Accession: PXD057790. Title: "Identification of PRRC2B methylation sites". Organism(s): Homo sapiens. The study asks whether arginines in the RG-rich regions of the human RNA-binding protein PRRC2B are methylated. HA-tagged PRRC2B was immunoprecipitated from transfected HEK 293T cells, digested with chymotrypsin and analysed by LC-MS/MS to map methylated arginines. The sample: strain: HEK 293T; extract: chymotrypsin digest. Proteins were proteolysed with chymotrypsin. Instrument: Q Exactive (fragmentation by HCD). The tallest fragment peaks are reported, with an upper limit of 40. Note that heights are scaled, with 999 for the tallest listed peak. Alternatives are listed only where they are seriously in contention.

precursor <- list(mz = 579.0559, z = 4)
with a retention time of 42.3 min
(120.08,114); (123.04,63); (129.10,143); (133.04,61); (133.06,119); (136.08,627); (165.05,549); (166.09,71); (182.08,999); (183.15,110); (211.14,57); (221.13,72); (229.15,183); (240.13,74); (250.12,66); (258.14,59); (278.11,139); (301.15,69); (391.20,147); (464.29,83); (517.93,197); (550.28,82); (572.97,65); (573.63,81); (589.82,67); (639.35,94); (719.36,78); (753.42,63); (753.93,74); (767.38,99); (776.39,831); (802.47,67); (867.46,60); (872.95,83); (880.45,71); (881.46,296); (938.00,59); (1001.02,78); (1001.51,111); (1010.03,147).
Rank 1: EHKRKELEQVC(+57.02)NPIISGLY, confident, 99%
Monoisotopic mass: 2312.1947 Da
Error: -0.1 ppm
Share of listed intensity explained: 65%
Bonds covered: 9 of 18
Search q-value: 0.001
Fragment ions: 133.04: Imm-C(cam), 136.08: Imm-Y, 182.08: y1, 183.15: internal PI-CO, 211.14: internal PI, 240.13: internal KE-H2O, 258.14: internal KE, 517.93: b12+++, 550.28: b13+++, 589.82: b9++, 639.35: b10++, 719.36: b11++, 767.38: b12-H2O++, 776.39: b12++, 872.95: b14-NH3++, 881.46: b14++, 938.00: b15++, 1001.02: b17-H2O++, 1001.51: b17-NH3++, 1010.03: b17++